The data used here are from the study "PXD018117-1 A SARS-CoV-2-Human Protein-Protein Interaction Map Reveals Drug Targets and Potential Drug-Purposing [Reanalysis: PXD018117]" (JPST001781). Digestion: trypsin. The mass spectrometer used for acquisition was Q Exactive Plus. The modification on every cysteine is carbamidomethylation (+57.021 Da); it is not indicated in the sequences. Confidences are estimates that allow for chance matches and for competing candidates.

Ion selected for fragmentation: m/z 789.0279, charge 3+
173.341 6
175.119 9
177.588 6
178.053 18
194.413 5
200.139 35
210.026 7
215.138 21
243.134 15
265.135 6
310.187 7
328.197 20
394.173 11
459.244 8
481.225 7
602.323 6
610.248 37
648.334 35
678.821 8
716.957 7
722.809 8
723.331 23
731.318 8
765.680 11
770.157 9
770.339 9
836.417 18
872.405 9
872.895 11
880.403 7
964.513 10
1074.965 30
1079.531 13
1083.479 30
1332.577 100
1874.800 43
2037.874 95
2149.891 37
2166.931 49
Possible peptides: {"AKQYMEEENYDKIISECSK": "firm, 99%"}
Modifications: only the fixed ones
Theoretical neutral mass: 2364.0614 Da
Mass error: +0.2 ppm
Cleavages seen: 12 of 18
Neutral mass: 2364.062 Da
Stretches of unproven order: A1-K2, N9-Y10, S15-E16, C17-K19
Fragment annotation: 394.173 (y3) | 610.248 (y5) | 723.331 (y6) | 836.417 (y7) | 964.513 (y8) | 1079.531 (y9) | 678.821 (y11++) | 872.405 (y14++) | 1874.800 (y15) | 2037.874 (y16) | 1083.479 (y17++) | 200.139 (b2) | 328.197 (b3) | 880.403 (b7) | 1074.965 (y17-NH3++) | 310.187 (b3-H2O)